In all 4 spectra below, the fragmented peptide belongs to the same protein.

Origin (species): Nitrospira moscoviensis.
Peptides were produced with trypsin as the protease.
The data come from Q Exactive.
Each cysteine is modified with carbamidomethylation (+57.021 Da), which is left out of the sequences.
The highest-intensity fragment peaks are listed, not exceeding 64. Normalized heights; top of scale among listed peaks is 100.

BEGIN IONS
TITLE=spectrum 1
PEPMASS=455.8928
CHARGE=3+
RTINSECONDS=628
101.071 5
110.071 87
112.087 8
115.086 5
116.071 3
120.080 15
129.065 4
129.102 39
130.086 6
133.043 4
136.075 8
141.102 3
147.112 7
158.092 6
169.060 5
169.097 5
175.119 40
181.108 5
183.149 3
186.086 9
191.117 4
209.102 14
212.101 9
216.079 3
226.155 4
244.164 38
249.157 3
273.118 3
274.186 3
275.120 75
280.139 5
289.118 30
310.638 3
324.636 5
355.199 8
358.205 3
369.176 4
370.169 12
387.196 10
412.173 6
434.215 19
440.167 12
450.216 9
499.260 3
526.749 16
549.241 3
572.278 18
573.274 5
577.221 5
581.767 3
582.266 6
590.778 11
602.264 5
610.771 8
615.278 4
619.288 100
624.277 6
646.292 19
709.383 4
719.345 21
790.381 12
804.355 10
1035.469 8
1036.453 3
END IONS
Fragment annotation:
y1 +R	175.119
y2 +V	274.186
y3 +C	434.215
y4 +D	549.241
y5 +P	646.292
y8²⁺ +SYR	526.749
y9²⁺ +Q	590.778
y10²⁺ +G	619.288
y1-NH3	158.092
y8-NH3	1035.469
y9-H2O²⁺	581.767
y9-NH3²⁺	582.266
y10-NH3²⁺	610.771
b2-NH3	169.097
precursor-NH3³⁺	450.216
internal GQS	273.118
Q immonium	101.071
R-NH3 immonium	112.087
C(cam) immonium	133.043
Y immonium	136.075
Candidate peptides:
#1 KGQSYRPDCVR - 99%
Looks chimeric with: HAACHAFGQPDR (3+, m/z 456.21): b2 209.102, b3 280.139, y3 387.196, b4 440.167, y5 572.278, y6 719.345, y7 790.381

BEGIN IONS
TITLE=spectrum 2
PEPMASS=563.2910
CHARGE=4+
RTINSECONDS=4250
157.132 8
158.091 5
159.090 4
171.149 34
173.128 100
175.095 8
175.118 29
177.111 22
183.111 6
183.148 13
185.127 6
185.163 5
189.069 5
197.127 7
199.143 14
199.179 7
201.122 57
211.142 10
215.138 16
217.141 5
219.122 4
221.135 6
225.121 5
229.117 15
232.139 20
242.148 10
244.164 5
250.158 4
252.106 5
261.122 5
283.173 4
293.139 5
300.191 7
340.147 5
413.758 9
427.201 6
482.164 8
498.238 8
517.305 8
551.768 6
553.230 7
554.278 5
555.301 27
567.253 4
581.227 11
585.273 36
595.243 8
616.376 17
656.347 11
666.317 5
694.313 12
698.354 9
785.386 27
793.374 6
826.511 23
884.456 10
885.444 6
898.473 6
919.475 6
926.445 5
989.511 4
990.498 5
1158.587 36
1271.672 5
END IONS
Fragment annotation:
y1 +R	175.118
y3 +HD	427.201
y4 +A	498.238
y5 +S	585.273
y5²⁺	293.139
y6 +I	698.354
y7 +S	785.386
y8 +L	898.473
y10 +PY	1158.587
y11 +L	1271.672
y16²⁺	926.445
b2 +SL	201.122
b3 +V	300.191
y1-NH3	158.091
b2-H2O	183.111
a2	173.128
internal VV-CO	171.149
internal LP-CO	183.148
internal VV	199.143
internal LP	211.142
internal NH	252.106
internal PY	261.122
internal DDNH	482.164
Candidate peptides:
#1 SLVVVDDNHLPYLSISAHDR - 99%

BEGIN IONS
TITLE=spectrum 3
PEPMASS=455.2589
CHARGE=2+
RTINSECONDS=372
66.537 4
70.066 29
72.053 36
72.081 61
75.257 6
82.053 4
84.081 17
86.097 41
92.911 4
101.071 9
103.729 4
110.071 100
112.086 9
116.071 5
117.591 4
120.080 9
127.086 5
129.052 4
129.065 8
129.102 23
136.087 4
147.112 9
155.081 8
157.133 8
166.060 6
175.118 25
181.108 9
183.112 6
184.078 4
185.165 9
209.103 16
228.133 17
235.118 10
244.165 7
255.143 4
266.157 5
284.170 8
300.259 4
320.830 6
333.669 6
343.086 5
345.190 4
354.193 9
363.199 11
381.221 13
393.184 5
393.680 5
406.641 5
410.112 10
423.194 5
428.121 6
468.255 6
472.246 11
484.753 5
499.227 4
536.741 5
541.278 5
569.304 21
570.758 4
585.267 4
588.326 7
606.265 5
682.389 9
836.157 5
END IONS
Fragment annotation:
y1 +K	147.112
y2 +H	284.170
y3 +P	381.221
y4 +S	468.255
y5 +T	569.304
y6 +I	682.389
b2 +GA	129.065
b3 +V	228.133
y1-H2O	129.102
y2-H2O	266.157
a2	101.071
internal PH	235.118
internal TSPH	423.194
P immonium	70.066
V immonium	72.081
K-NH3 immonium	84.081
L/I immonium	86.097
H immonium	110.071
Candidate peptides:
#1 GAVITSPHK - 99%

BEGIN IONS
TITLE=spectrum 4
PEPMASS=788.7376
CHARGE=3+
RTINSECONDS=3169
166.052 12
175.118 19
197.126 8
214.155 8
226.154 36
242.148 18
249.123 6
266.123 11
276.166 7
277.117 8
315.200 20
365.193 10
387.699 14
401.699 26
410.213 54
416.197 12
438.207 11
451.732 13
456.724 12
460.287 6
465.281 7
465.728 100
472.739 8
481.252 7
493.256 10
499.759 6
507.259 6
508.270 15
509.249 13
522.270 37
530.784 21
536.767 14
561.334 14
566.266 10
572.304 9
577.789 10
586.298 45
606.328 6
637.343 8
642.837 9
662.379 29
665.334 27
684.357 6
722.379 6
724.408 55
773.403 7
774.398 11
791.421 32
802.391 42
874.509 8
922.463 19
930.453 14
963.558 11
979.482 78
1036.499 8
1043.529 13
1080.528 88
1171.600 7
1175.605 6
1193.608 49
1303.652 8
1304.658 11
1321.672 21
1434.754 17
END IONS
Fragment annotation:
y1 +R	175.118
y2 +T	276.166
y4 +AL	460.287
y5 +T	561.334
y6 +T	662.379
y7 +E	791.421
y8 +M	922.463
y9 +G	979.482
y10 +T	1080.528
y11 +L	1193.608
y12 +Q	1321.672
y13 +L	1434.754
b5	438.207
b6 +A	509.249
b7 +G	566.266
b8 +V	665.334
b9 +H	802.391
b9²⁺	401.699
b10 +Q	930.453
b10²⁺	465.728
b11 +L	1043.529
b11²⁺	522.270
b12 +Q	1171.600
b12²⁺	586.298
b13²⁺ +L	642.837
y7-H2O	773.403
y7-NH3	774.398
y7-NH3²⁺	387.699
y11-H2O	1175.605
y12-H2O	1303.652
y12-NH3	1304.658
b10-H2O²⁺	456.724
b12-NH3²⁺	577.789
b14-H2O²⁺	684.357
b21-NH3²⁺	1036.499
a5	410.213
a6	481.252
a8	637.343
internal QL-CO	214.155
internal QL	242.148
internal HQ	266.123
internal VHQ	365.193
Candidate peptides:
#1 VGSGHAGVHQLQLTGMETTALTR - 99%

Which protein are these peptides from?
Uncharacterized protein (NITMOv2_4842, A0A0K2GJS9).

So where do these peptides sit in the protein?
KGQSYRPDCVR (67-77), GAVITSPHK (134-142), SLVVVDDNHLPYLSISAHDR (293-312), VGSGHAGVHQLQLTGMETTALTR (457-479).

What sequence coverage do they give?
13%, that is 63 of 490 residues.